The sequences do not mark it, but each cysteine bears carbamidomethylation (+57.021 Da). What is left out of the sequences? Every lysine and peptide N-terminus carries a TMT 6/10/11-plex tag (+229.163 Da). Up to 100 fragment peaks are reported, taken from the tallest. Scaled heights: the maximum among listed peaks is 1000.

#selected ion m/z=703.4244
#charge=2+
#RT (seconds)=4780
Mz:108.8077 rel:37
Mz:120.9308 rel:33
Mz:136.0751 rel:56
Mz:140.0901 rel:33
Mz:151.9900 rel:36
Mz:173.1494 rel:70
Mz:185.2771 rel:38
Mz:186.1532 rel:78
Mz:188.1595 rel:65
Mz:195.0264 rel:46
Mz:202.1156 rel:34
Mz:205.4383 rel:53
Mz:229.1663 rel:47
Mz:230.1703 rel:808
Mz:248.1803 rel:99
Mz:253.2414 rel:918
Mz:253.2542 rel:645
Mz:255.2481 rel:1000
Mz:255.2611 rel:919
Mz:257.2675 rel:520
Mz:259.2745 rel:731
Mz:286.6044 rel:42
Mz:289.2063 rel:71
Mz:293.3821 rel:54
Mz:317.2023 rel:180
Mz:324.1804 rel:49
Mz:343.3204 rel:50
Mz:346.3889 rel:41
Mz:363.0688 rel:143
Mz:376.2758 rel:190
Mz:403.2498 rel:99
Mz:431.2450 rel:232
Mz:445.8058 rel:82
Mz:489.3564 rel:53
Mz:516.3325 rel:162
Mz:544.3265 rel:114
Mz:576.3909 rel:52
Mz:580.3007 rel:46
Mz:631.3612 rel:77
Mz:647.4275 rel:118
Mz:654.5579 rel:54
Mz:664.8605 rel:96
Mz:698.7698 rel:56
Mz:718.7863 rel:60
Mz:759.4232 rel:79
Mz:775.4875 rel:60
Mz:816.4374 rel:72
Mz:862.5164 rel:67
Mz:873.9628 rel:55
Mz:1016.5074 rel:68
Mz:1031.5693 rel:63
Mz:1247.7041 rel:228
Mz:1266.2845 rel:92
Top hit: SNLSQGTLK
P(correct): 0.99
Modified residues: only the fixed ones
Calculated monoisotopic mass: 1404.8342 Da
Mass error: +0.0 ppm
Share of listed intensity explained: 26%
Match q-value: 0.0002
Order not shown by the fragments: none
Labelled peaks:
intact tag: 230.1703
a(1): 289.2063
b(1): 317.2023
y(1): 376.2758
a(2): 403.2498
b(2): 431.2450
y(2): 489.3564
a(3): 516.3325
b(3): 544.3265
b(4): 631.3612
y(4): 647.4275
b(5): 759.4232
y(5): 775.4875
b(6): 816.4374
y(6): 862.5164

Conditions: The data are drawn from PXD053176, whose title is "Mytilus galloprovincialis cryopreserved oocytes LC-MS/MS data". The sample under study is from Mytilus galloprovincialis. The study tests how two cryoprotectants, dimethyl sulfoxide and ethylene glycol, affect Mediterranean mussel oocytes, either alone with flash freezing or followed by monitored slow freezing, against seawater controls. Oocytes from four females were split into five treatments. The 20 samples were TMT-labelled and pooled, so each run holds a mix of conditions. Sample details: material: oocytes; multiplexed conditions: seawater control, DMSO 1.5 M, ethylene glycol 1.5 M, each cryoprotectant with flash freezing or monitored slow freezing; fraction: 6. Proteolysis: trypsin. Acquisition was done on LTQ Orbitrap Elite.